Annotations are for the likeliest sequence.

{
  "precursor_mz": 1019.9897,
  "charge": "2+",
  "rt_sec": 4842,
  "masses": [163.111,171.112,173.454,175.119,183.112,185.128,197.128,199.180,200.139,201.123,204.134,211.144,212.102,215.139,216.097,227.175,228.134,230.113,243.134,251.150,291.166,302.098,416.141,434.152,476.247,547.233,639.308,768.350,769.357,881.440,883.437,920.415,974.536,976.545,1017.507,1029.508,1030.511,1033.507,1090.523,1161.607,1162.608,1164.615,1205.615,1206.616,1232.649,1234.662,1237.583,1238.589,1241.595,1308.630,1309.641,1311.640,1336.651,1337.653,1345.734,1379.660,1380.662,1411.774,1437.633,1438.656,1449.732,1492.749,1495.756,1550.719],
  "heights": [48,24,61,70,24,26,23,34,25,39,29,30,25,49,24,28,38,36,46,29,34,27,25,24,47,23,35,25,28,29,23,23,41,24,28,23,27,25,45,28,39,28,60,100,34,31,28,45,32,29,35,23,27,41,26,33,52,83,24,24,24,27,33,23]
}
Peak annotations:
920.415,y8
1033.507,y9 +I
1090.523,y10 +G
1237.583,y11 +F
1308.630,y12 +A
1379.660,y13 +A
1492.749,y14 +L
434.152,b5
547.233,b6 +L
416.141,b5-18
1309.641,y12+i
1380.662,y13+i
Match: SGSSDLLAAFGINLDMNADK
Confidence in the match: highly likely
Elemental formula: C86H139N23O32S
Monoisotopic mass: 2037.9677 Da
Mass error: -1.4 ppm
Matched intensity: 17%
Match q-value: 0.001
From protein: Bifunctional protein TrpGD (trpGD, P00904)
Residues: 316-335
Taxon: Escherichia coli
Residues the ladder does not order: S1-D5, N13-K20

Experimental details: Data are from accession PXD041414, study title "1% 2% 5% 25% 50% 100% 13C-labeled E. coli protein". The sample material stems from Escherichia coli. For digestion, trypsin was used. Instrument = Orbitrap Fusion; fragmentation = HCD.